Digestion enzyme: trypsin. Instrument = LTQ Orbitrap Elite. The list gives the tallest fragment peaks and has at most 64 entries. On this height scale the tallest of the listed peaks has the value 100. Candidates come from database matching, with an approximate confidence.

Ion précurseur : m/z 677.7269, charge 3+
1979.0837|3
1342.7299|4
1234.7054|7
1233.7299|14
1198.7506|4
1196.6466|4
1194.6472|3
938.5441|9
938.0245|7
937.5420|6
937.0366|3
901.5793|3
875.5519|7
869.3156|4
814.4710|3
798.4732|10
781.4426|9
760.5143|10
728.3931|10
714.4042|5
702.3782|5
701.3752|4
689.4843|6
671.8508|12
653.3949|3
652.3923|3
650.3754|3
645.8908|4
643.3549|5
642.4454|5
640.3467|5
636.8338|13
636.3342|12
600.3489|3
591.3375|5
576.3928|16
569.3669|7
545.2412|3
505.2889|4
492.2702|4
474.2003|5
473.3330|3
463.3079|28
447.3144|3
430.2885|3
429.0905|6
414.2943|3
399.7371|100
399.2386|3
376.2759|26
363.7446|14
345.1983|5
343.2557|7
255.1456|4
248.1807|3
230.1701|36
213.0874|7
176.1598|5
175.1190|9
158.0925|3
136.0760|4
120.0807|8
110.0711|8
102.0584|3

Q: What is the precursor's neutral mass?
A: The neutral mass is 2030.159 Da, from (m/z − 1.00728) × 3.

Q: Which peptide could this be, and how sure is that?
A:
* [TMT6plex]-SLRPDPNFDALISK[TMT6plex] [0.98]

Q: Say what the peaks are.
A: 120.08 [imm. F], 213.09 [internal-PD], 230.17 [intact tag], 376.28 [y1], 399.74 [b5++], 430.29 [b2], 463.31 [y2], 474.20 [internal-DPNF], 505.29 [b7++], 569.37 [b3-NH3], 576.39 [y3], 636.33 [b9++], 636.83 [b9++ isotope], 671.85 [b10++], 689.48 [y4], 728.39 [b11++], 760.51 [y5], 781.44 [b5-NH3], 798.47 [b5], 875.55 [y6]

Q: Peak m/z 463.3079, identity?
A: m/z 463.3079 is labelled y2, which refers to the last 2 residues (SK), charge 1+.

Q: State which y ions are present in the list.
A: y1, y2, y3, y4, y5 and y6.